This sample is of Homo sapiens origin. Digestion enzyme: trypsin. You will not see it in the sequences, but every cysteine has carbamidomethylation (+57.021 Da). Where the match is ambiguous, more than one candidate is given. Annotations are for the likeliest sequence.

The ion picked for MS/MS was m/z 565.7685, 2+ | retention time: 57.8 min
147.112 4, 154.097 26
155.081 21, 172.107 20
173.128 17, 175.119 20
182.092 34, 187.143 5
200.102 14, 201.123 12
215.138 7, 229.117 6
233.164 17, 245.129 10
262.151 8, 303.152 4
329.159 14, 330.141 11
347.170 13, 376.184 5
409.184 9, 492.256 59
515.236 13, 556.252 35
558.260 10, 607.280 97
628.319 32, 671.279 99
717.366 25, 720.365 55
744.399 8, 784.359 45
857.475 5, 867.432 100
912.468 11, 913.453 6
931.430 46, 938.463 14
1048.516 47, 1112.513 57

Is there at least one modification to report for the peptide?
Yes, it bears oxidation on M7.

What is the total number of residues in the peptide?
9 residues in total.

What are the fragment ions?
172.107	a2
175.119	y1
182.092	b2-18
200.102	b2
262.151	y2
329.159	b3-18
330.141	b3-17
347.170	b3
376.184	int(FID)
409.184	y3
492.256	y4-64
556.252	y4
607.280	y5-64
671.279	y5
720.365	y6-64
784.359	y6
867.432	y7-64
931.430	y7
938.463	y8-64

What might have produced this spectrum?
1. QAFIDFM[Oxidation]SR | 99%

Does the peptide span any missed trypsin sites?
Missed cleavages: none.

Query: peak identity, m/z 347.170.
You are looking at b3 at m/z 347.170, which corresponds to the first 3 residues (QAF), charge 1+.